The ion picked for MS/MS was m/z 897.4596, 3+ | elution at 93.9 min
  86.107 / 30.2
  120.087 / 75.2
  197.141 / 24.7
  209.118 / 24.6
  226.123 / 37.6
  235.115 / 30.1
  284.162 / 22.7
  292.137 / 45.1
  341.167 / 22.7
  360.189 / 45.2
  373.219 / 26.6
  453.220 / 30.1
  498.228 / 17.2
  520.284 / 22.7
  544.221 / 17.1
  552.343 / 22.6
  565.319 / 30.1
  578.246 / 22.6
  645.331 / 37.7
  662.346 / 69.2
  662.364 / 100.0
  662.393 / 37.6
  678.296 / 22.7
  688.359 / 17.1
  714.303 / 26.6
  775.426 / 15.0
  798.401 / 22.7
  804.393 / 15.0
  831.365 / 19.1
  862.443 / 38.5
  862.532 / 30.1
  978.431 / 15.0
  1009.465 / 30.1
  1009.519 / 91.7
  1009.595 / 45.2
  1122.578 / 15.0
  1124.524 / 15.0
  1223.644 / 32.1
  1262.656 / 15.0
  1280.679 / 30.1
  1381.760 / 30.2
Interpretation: ATQSTINDFFALTGTIFSIPVYQR
Posterior probability: 90%
Close rivals: none close
Elemental formula: C124H188N30O37; Theoretical neutral mass: 2689.3752 Da; Mass error: -6.8 ppm; Observed mass: 2689.357 Da; Order taken from the database: A1-D8, F10-L12, P20-R24
Peak identities:
y5+	662.364
y8+	1009.519
internal PVY	360.189
y7+	862.443
y5-NH3+	645.331
y10+	1223.644
y12+	1381.760
y11+	1280.679
b8+	831.365
y6+	775.426
b9+	978.431
y9+	1122.578
y11-H2O+	1262.656

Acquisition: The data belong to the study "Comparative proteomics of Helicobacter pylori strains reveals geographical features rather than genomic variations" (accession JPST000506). The sample: organism: Helicobacter pylori. Digest: trypsin.